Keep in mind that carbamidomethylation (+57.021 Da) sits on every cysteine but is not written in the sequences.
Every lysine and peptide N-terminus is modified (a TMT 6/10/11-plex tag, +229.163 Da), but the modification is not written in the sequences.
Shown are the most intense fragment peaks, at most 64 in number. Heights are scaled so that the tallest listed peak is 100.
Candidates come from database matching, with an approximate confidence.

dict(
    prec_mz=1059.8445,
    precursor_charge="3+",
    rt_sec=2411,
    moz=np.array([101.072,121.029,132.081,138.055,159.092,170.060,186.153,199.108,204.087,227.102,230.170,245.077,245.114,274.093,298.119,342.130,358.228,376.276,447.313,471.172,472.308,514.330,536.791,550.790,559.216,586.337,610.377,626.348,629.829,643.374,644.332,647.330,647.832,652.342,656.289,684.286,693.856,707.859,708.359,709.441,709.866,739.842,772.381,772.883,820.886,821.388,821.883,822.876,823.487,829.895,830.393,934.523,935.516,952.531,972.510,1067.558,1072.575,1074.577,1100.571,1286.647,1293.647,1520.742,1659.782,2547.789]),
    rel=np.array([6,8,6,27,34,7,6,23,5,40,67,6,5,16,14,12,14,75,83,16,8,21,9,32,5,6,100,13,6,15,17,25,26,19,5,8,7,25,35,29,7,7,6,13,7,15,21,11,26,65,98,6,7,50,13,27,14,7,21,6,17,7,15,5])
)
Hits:
#1 QREPTMQWQEDPEPEDENVYAK, near certain, 99%
Elemental formula: C132[13C]8H211N33[15N]2O47S | Monoisotopic mass: 3176.5126 Da | Share of listed intensity explained: 82% | Bond coverage: 17 of 21 | Organism: Mus musculus | Residues the ladder does not order: P4-M6, P12-E13, P14-E15
Fragment ions:
610.377,y3
830.393,b11 2+ 13C
447.313,y2
376.276,y1
230.170,intact tag
829.895,b11 2+
952.531,y6
227.102,int EP
708.359,b9 2+ 13C
159.092,immonium W
550.790,b7 2+
709.441,y4
1067.558,y7
823.487,y5
647.832,y9 2+ 13C
707.859,b9 2+
647.330,y9 2+
199.108,int PT
514.330,b2
1100.571,b7
821.883,b11-NH3 2+ 13C
1293.647,y9
471.172,int EDPE
821.388,b11-NH3 2+
643.374,b3
358.228,b1
1072.575,a7
626.348,b3-NH3
972.510,b6
342.130,int EDP
684.286,int PEDENV
820.886,b11-H2O 2+
1286.647,b8
245.077,int ED
934.523,y6-H2O
772.381,b10 2+
101.072,immonium Q
559.216,int WQED

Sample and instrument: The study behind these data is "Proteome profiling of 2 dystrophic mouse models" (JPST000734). The analysed material came from Mus musculus. Experimental condition: strain: C57BL/6 background; material: tibialis anterior muscle; health: mixed: healthy and Duchenne muscular dystrophy models; time: 80 weeks of age; multiplexed genotypes: wild type, mdx, mdx52 (3 mice each); fraction: IEF fraction 18. Protease: trypsin. Mass spectrometer: Q Exactive. Fragmentation method: HCD.